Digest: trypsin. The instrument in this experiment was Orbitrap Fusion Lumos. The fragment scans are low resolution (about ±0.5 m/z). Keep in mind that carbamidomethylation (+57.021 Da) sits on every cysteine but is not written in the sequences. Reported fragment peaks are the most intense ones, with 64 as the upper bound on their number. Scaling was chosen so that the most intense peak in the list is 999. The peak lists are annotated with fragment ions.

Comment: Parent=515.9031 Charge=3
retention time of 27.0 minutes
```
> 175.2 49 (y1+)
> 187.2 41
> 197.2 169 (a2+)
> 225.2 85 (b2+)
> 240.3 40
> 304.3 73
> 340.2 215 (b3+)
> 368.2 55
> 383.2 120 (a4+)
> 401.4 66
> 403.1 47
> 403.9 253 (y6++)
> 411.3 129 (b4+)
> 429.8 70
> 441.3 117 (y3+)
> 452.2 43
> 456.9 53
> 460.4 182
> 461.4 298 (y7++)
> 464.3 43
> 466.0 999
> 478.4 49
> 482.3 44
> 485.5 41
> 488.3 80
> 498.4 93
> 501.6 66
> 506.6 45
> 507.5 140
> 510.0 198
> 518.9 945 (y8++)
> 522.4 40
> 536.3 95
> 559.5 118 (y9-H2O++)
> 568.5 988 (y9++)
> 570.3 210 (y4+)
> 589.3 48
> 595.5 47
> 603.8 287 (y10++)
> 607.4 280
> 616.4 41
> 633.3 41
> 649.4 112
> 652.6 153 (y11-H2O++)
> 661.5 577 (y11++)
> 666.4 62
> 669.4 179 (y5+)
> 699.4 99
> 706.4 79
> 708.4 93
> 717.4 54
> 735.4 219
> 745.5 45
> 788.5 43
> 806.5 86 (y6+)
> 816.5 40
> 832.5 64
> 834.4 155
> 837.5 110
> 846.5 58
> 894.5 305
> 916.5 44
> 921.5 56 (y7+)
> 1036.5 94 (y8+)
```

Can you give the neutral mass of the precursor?
Subtract 1.00728 from the m/z and multiply the result by 3: 1544.687 Da.

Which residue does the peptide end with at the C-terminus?
R = arginine.

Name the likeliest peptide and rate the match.
(pyro)-QLDAVDDHVEHER
Assignment confidence: near certain, 99%

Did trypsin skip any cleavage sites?
There are none.